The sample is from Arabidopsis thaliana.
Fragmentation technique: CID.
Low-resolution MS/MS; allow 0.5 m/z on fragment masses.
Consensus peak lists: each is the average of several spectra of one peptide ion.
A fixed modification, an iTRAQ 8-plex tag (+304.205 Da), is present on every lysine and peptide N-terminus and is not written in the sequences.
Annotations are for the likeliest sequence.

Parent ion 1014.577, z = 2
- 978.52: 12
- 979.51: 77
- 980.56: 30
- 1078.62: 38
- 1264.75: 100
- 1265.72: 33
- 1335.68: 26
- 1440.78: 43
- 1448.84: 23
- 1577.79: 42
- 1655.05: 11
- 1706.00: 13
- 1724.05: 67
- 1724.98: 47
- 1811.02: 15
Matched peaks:
* 1440.78 = y(10)
* 979.51 = b(6)
* 1078.62 = b(7) +V
* 1264.75 = b(9) +AD
* 1335.68 = b(10) +A
* 1448.84 = b(11) +L
* 1577.79 = b(12) +E
* 980.56 = b(6) M+1
* 1265.72 = b(9) M+1
Match: AIVFEDVADALEK - very high
Formula: C78[13C]14H150N20[15N]2O28 | Calculated mass: 2027.1400 Da | Bonds covered: 7 of 12 | Source protein: Probable bifunctional methylthioribulose-1-phosphate dehydratase/enolase-phosphatase E1 (At5g53850, Q9FN41) | Organism: Arabidopsis thaliana